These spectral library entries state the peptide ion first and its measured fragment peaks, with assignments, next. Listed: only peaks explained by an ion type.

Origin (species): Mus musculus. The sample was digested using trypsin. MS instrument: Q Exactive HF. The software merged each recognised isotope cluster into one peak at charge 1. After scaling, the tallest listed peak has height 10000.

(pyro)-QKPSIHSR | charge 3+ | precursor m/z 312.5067
110.07 = 10000 imm. H
157.10 = 2757 internal PS-CO
167.08 = 712 internal PS-H2O
175.12 = 5296 y1
185.09 = 3109 internal PS
200.11 = 4168 y3^2+
222.12 = 2162 b2-H2O
240.13 = 3537 b2
245.12 = 723 y2-NH3
251.15 = 780 internal IH
262.15 = 7444 y2
382.18 = 867 y3-NH3
399.21 = 9254 y3
424.22 = 922 b4
512.29 = 2745 y4
581.32 = 858 y5-H2O
599.33 = 9414 y5
696.38 = 6083 y6
Estimated confidence: 99%